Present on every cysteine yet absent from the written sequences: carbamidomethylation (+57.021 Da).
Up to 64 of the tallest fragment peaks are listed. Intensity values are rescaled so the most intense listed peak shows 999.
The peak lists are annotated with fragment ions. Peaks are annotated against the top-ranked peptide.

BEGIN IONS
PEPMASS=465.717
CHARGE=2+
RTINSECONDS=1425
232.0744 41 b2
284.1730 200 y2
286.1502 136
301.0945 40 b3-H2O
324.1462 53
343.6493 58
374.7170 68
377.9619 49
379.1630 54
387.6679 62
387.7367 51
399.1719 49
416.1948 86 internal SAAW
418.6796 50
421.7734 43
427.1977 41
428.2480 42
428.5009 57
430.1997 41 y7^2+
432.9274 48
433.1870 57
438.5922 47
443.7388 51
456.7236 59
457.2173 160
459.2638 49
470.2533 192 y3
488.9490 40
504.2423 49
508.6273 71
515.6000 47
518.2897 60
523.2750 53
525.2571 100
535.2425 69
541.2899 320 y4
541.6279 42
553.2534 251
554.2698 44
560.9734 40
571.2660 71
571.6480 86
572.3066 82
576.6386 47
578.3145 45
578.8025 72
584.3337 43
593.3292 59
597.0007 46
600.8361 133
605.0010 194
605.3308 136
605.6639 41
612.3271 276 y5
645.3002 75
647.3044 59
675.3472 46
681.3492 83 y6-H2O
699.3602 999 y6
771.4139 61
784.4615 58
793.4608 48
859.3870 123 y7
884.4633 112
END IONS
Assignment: ACSAAWHK
ID confidence: 99%
PTMs: only the fixed ones
Molecular formula: C40H59N13O11S
Calculated monoisotopic mass: 929.4178 Da
Explained intensity: 40%
Bonds covered: 6 of 7
Protein: LIM zinc-binding domain-containing protein (BJG266_LOCUS716, A0A819MH52)
Position in protein: 26-33
Neutral mass: 929.419 Da
Order not shown by the fragments: H7-K8

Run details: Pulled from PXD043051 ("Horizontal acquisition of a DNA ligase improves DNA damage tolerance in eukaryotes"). Sample: Adineta vaga. Sample conditions: material: whole animal soluble protein extract. The digesting enzyme was trypsin. Spectra from timsTOF Pro.